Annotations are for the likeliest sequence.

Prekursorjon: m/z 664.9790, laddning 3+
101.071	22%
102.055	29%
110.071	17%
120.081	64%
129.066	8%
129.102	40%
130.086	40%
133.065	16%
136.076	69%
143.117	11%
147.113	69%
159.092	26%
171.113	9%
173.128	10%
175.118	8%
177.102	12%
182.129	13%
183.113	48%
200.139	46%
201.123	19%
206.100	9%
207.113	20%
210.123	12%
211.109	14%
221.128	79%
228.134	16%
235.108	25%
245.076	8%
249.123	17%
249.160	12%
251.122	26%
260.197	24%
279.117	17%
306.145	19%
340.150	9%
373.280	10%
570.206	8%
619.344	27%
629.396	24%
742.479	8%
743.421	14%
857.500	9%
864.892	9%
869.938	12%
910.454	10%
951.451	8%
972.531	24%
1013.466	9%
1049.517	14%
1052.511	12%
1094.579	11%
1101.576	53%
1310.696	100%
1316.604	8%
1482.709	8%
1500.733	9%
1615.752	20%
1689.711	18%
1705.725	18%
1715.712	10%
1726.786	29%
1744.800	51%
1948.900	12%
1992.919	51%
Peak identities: y1 +K = 147.113, y2 +I = 260.197, y11 = 1316.604, y13 +LA = 1500.733, y14 +D = 1615.752, y15 +E = 1744.800, b2 +TF = 249.123, y1-H2O = 129.102, y1-NH3 = 130.086, y4-NH3²⁺ = 201.123, y13-H2O = 1482.709, y15-H2O = 1726.786, b15-H2O = 1715.712, a2 = 221.128, prec = 1992.919, imm(Q) = 101.071, imm(E) = 102.055, imm(F) = 120.081, imm(Y) = 136.076
Top hit: TFEDLANQNVIEYGTIK with a calcium ion in place of two protons (+37.947 Da) (unlocalised)
Confidence: 40%
Close rivals: something unlisted (prob. 60%)
Observed mass: 1991.915 Da

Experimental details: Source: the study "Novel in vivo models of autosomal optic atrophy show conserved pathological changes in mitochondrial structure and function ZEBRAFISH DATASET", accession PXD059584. Species of origin: Danio rerio. Experimental condition: material: larval heads. Proteins were cut into peptides with trypsin. What were the spectra measured on? Q Exactive. Where isotope peaks gave a fragment's charge, it was converted to its singly charged m/z.